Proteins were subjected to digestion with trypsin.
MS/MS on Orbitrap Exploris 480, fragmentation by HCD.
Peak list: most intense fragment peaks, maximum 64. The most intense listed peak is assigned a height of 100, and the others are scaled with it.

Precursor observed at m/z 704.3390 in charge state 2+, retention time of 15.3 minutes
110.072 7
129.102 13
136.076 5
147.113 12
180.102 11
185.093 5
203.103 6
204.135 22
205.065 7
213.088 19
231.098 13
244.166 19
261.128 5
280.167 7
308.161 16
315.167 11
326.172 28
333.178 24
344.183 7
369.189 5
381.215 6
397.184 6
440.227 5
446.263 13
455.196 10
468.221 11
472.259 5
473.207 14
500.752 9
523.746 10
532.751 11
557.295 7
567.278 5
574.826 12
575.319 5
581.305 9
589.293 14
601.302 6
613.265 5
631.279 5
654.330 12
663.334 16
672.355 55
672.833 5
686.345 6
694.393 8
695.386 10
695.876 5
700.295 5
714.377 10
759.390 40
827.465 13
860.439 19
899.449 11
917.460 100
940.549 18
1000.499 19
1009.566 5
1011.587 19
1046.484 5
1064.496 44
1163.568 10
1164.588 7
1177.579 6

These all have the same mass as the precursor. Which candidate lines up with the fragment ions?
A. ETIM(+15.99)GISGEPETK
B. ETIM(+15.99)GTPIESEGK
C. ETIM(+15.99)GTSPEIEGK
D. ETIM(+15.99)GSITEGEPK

C fits best. b and y ion matches: 9 for A, 12 for B, 14 for C and 10 for D.

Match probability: 99%
Fragment annotation: {"147.113": "y1+", "204.135": "y2+", "333.178": "y3+", "446.263": "y4+", "672.355": "y6+", "759.390": "y7+", "860.439": "y8+", "917.460": "y9+", "1064.496": "y10+", "532.751": "y10++", "1177.579": "y11+", "589.293": "y11++", "231.098": "b2+", "344.183": "b3+", "129.102": "y1-H2O+", "315.167": "y3-H2O+", "557.295": "y5-H2O+", "899.449": "y9-H2O+", "1000.499": "y10-CH4SO+", "1046.484": "y10-H2O+", "500.752": "y10-CH4SO++", "523.746": "y10-H2O++", "213.088": "b2-H2O+", "326.172": "b3-H2O+", "473.207": "b4-H2O+", "631.279": "b6-H2O+", "203.103": "a2+", "185.093": "int. SP", "205.065": "int. M(+15.99)G", "261.128": "int. IM(+15.99)"}